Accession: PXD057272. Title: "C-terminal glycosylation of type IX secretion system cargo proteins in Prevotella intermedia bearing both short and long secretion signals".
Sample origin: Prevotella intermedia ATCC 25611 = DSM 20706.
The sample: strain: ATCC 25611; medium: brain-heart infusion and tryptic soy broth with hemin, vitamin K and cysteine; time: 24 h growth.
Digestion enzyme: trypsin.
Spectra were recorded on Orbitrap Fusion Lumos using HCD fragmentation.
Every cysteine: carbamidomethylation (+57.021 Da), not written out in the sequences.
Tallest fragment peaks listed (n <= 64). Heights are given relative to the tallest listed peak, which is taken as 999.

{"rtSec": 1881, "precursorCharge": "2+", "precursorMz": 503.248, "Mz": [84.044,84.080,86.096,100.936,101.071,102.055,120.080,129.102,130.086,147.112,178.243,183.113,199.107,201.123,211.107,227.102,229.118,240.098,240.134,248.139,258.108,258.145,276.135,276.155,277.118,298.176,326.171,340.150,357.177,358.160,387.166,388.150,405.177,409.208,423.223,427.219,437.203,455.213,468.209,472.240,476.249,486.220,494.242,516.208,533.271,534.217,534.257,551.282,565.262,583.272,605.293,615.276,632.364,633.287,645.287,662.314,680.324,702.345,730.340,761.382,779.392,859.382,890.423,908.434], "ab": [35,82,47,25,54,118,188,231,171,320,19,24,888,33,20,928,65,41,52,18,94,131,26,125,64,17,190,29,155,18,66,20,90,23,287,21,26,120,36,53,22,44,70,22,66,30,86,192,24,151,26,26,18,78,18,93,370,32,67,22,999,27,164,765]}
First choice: PEVEQFEK (prob. 0.99)
Mods: none; Explained intensity: 94%; Backbone bonds with an ion: 7 of 7; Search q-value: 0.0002; Observed mass: 1004.481 Da
Fragment matches: 84.044 (Imm-E-H2O); 84.080 (Imm-K-NH3); 101.071 (Imm-Q); 102.055 (Imm-E); 120.080 (Imm-F); 129.102 (y1-H2O+); 130.086 (y1-NH3+); 147.112 (y1+); 199.107 (a2+); 201.123 (internal EV-CO); 211.107 (internal EV-H2O); 227.102 (b2+); 229.118 (internal EV); 240.098 (internal EQ-H2O); 248.139 (internal QF-CO); 258.108 (internal EQ); 258.145 (y2-H2O+); 276.135 (internal QF); 276.155 (y2+); 277.118 (internal FE); 298.176 (a3+); 326.171 (b3+); 340.150 (internal EVE-H2O); 357.177 (internal VEQ); 358.160 (internal EVE); 387.166 (internal EQF-H2O); 405.177 (internal EQF); 423.223 (y3+); 427.219 (a4+); 437.203 (b4-H2O+); 455.213 (b4+); 486.220 (internal EVEQ); 494.242 (precursor-H2O++); 533.271 (y4-H2O+); 534.217 (internal EQFE); 534.257 (y4-NH3+); 551.282 (y4+); 565.262 (b5-H2O+); 583.272 (b5+); 662.314 (y5-H2O+); 680.324 (y5+); 702.345 (a6+); 730.340 (b6+); 761.382 (y6-H2O+); 779.392 (y6+); 859.382 (b7+); 890.423 (y7-H2O+); 908.434 (y7+)